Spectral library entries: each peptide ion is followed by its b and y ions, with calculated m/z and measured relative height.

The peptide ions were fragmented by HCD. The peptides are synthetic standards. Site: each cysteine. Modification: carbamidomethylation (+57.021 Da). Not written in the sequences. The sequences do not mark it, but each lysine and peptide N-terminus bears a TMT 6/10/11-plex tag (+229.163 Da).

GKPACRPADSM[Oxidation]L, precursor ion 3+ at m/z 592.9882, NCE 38
132.102	39	y1
279.137	11	y2
287.192	11	b1
322.728	100	b2^2
406.773	44	b4^2
486.789	33	b5^2
564.839	44	b6^2
644.450	6	b2
648.884	11	b8^2
649.286	6	y6
706.398	61	b9^2
745.886	6	y11^2
749.914	39	b10^2
823.431	11	b11^2
1133.508	6	y10

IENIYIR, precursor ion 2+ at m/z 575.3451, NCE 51
175.119	65	y1
288.203	8	y2
343.254	34	b1
451.266	5	y3
472.297	78	b2
564.350	2	y4
586.340	100	b3
678.393	4	y5
699.424	8	b4
807.436	2	y6

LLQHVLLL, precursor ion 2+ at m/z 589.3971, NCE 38
245.186	3	y2
343.254	3	b1
361.232	100	b4^2
361.732	40	y6^2
410.766	36	b5^2
456.338	7	b2
457.338	1	y4
467.308	9	b6^2
584.397	55	b3
721.456	16	b4
722.456	7	y6
820.524	2	b5

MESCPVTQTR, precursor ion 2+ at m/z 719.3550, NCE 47
175.119	100	y1
276.167	22	y2
361.211	62	b1
404.225	14	y3
490.253	74	b2
505.273	14	y4
577.285	50	b3
604.341	3	y5
701.394	24	y6
737.316	82	b4
834.369	7	b5
861.425	5	y7
933.437	7	b6
948.457	12	y8
1034.485	2	b7
1077.499	5	y9

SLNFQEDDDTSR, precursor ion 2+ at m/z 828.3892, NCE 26
175.119	20	y1
262.151	6	y2
317.202	23	b1
363.199	100	y3
430.286	21	b2
478.226	71	y4
544.329	21	b3
593.253	65	y5
691.398	17	b4
708.279	17	y6
837.322	10	y7
948.499	21	b6
965.381	12	y8
1063.526	58	b7
1112.449	13	y9
1178.553	55	b8
1226.492	21	y10
1293.580	71	b9
1339.576	15	y11
1394.627	9	b10
1481.659	9	b11

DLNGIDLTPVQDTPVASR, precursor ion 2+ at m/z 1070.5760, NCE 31
175.119	12	y1
262.151	4	y2
333.188	4	y3
345.197	29	b1
458.281	19	b2
529.309	19	y5
572.324	24	b3
629.346	11	b4
630.357	100	y6
742.430	28	b5
745.384	8	y7
857.457	87	b6
873.442	10	y8
970.541	36	b7
1069.564	75	y10
1071.588	71	b8
1170.611	27	y11
1267.710	11	b10
1283.695	66	y12
1398.722	27	y13
1510.795	52	b12
1511.806	21	y14
1568.828	14	y15
1611.843	10	b13
1682.871	16	y16
1795.955	12	y17

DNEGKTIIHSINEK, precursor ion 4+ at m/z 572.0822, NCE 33
310.184	2	y3^2
345.197	7	b1
376.276	32	y1
459.240	4	b2
478.772	10	y6^2
489.617	29	b9^3
501.785	15	b5^2
505.318	21	y2
518.628	37	b10^3
535.314	1	y7^2
552.308	61	b6^2
556.322	9	b11^3
566.682	1	y11^3
588.283	2	b3
594.337	6	b12^3
608.851	95	b7^2
619.361	65	y3
637.351	2	b13^3
642.380	2	y9^2
647.711	1	y13^3
665.393	100	b8^2
732.445	17	y4
733.922	9	b9^2
777.438	2	b10^2
819.477	19	y5
956.536	3	y6

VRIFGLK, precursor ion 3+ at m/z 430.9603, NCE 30
243.174	49	b2^2
245.184	9	y2^2
273.694	1	y3^2
299.716	5	b3^2
329.239	9	b1
347.228	4	y4^2
373.250	8	b4^2
376.276	100	y1
401.760	11	b5^2
458.303	10	b6^2
481.821	4	y6^2
485.340	4	b2
489.360	34	y2
546.381	91	y3
693.450	29	y4
802.514	2	b5
806.534	10	y5
915.598	4	b6

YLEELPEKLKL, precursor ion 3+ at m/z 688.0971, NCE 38
132.102	2	y1
393.234	70	b1
480.355	40	y4^2
489.360	36	y2
506.318	33	b2
593.402	100	y6^2
602.444	27	y3
635.360	48	b3
649.944	43	y7^2
714.466	24	y8^2
730.924	25	b8^2
764.403	81	b4
778.987	28	y9^2
787.466	12	b9^2
835.529	35	y10^2
877.487	42	b5
959.702	6	y4
1088.744	4	y5
1103.582	9	b7
1185.797	34	y6
1298.881	3	y7

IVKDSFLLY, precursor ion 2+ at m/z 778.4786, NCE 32
182.081	2	y1
295.165	4	y2
343.254	9	b1
442.323	4	b2
457.807	51	b4^2
501.323	14	b5^2
574.858	59	b6^2
631.400	100	b7^2
687.942	58	b8^2
914.608	1	b4
1114.635	2	y7
1148.708	3	b6
1213.703	4	y8
1261.792	2	b7

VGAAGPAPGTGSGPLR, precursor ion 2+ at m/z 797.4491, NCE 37
175.119	54	y1
288.203	1	y2
329.239	90	b1
385.256	13	y3
386.260	66	b2
421.230	4	y9^2
442.277	15	y4
457.297	100	b3
528.334	74	b4
569.304	9	y13^2
585.356	65	b5
682.409	8	b6
687.378	5	y7
744.400	5	y8
753.446	72	b7
841.453	45	y9
907.520	5	b9
912.490	6	y10
1008.568	5	b10
1009.543	33	y11
1065.589	3	b11
1066.564	46	y12
1137.601	30	y13
1152.621	5	b12
1208.638	13	y14
1209.642	14	b13
1265.660	66	y15
1419.779	9	b15

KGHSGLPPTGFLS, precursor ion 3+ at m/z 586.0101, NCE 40
106.050	1	y1
110.071	2	Imm-H
219.134	6	y2
391.258	4	b3^2
434.774	4	b4^2
463.285	28	b5^2
519.827	100	b6^2
568.353	23	b7^2
587.428	3	b1
616.879	1	b8^2
644.450	1	b2
667.403	4	b9^2
695.914	12	b10^2
769.448	2	b11^2
781.508	2	b3
868.541	1	b4
925.562	7	b5
1038.646	20	b6